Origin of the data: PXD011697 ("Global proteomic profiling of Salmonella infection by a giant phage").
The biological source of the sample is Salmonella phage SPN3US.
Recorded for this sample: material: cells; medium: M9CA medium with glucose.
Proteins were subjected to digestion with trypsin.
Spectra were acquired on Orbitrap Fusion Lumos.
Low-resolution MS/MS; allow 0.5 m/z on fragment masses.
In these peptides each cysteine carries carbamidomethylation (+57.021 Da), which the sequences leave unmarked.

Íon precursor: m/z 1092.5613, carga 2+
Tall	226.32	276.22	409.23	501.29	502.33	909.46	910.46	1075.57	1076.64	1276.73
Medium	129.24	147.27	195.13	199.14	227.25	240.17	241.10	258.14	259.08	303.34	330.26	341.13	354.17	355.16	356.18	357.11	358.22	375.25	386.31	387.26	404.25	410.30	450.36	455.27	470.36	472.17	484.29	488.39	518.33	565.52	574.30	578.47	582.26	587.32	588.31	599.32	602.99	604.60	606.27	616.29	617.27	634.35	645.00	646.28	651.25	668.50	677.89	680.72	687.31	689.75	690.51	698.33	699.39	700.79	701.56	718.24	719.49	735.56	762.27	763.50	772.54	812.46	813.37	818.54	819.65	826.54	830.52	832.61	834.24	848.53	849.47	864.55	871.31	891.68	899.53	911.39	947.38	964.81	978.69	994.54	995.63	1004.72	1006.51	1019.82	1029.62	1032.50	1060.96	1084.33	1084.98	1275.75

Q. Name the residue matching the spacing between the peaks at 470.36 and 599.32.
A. The difference is 128.96, which corresponds to glutamate (E), residue mass 129.04.

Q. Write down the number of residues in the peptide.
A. Residue count: 20.

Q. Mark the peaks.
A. 276.22 is y2; 404.25 is y3; 501.29 is y4; 616.29 is y5; 812.46 is y7; 909.46 is y8; 341.13 is b3; 470.36 is b4; 599.32 is b5; 826.54 is b7; 994.54 is b9; 1275.75 is b12; 258.14 is y2-H2O; 386.31 is y3-H2O; 484.29 is y4-NH3; 1075.57 is y10-H2O; 582.26 is b5-NH3; 698.33 is b6 or y6-NH3; 1076.64 is y10-H2O 13C

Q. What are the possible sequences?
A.
1. DKPEEVKPAPAIPPVDPQQE | confident

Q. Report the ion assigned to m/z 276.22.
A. At m/z 276.22 the ion is y2, which denotes the last 2 residues (QE), charge 1+.

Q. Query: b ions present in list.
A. b3, b4, b5, b7, b9 and b12.